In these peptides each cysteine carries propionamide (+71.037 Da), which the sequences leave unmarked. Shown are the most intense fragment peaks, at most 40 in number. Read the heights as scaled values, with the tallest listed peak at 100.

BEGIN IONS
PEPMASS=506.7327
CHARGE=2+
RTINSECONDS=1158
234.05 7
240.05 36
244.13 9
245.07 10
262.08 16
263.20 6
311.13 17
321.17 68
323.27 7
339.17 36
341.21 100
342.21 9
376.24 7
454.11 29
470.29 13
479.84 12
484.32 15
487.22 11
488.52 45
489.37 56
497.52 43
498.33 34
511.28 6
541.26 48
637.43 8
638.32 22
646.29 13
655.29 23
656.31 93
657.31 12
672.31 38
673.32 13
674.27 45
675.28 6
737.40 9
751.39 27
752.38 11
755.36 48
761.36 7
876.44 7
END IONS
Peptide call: EQVDGYSSK 0.99
Elemental formula: C42H65N11O18
Error: -0.1 ppm
Intensity explained: 53%
Cleavages seen: 6 of 8
Protein match: Sirohydrochlorin cobaltochelatase (cbiK, Q180S2)
Residues whose order the peaks leave open: E1-Q2, S8-K9
Ion assignments:
- 234.05: y2
- 321.17: y3
- 484.32: y4
- 541.26: y5
- 656.31: y6
- 755.36: y7
- 262.08: y5-H2O^2
- 638.32: y6-H2O
- 737.40: y7-H2O
- 240.05: b2-H2O
- 339.17: b3-H2O
- 454.11: b4-H2O
- 511.28: b5-H2O
- 674.27: b6-H2O
- 761.36: b7-H2O
- 497.52: prec-H2O^2
- 657.31: y6 isotope

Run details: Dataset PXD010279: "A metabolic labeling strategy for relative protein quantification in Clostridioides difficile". Sample from Clostridioides difficile 630. The study establishes 15N metabolic labeling for relative protein quantification in Clostridioides difficile 630Δerm. Cytosolic proteomes of cells grown in complex medium (BHI) and two minimal media (CDMM, CDCM), harvested in late exponential and early stationary phase in biological triplicates, were spiked with a 15N-labelled heavy standard and compared with label-free quantification (NSAF, LFQ). The enzyme used for digestion was trypsin. MS instrument: LTQ Orbitrap Velos | fragmentation: CID. Low-resolution MS/MS; allow 0.5 m/z on fragment masses.